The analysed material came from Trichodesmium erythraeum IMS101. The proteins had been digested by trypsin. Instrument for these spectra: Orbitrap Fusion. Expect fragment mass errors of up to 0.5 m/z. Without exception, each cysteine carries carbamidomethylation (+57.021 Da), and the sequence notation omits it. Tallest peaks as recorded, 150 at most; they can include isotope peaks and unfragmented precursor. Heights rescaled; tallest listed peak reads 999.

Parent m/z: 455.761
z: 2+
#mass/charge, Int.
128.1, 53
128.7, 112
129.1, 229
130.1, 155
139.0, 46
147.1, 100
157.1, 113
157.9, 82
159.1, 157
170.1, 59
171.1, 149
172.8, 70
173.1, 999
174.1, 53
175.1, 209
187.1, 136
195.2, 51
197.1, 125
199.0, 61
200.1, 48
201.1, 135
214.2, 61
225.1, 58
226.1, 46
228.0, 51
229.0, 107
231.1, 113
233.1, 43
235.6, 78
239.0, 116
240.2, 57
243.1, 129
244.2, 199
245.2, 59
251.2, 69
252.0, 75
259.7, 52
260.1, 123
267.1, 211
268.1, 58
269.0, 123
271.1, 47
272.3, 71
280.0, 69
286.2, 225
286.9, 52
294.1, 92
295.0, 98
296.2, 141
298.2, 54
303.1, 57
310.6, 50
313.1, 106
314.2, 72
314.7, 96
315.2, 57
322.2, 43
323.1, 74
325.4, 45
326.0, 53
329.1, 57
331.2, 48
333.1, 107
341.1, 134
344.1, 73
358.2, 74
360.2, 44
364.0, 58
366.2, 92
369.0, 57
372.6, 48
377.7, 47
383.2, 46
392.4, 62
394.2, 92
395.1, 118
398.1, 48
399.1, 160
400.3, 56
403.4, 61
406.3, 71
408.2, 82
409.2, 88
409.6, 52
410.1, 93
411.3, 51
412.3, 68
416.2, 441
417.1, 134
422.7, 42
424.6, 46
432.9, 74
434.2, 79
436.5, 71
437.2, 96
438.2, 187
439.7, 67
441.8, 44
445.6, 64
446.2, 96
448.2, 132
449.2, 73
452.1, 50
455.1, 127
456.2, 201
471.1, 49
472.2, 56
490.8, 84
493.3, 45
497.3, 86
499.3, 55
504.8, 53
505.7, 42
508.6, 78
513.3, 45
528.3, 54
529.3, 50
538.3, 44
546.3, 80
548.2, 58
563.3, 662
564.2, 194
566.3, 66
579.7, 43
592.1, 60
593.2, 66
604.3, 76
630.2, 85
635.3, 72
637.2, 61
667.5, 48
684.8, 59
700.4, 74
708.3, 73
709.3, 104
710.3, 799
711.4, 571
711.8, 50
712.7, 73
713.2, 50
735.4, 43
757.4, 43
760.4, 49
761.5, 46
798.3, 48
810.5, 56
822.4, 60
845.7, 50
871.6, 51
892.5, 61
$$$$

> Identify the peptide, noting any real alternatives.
{"SLFFLQR": "99%"}

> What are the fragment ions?
y1 = 175.1, y2 = 303.1, y3 = 416.2, y4 = 563.3, y5 = 710.3, b2 = 201.1, y1-H2O = 157.1, y2-NH3 = 286.2, y4-NH3 = 546.3, a2 = 173.1, y3 M+1 = 417.1, y4 M+1 = 564.2

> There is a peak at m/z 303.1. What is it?
m/z 303.1 is identified as y2, representing the last 2 residues (QR), charge 1+.

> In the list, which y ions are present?
y1, y2, y3, y4 and y5.

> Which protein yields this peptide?
Permease YjgP/YjgQ (Tery_0538, Q118T4), residues 8 to 14.

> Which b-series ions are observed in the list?
b2.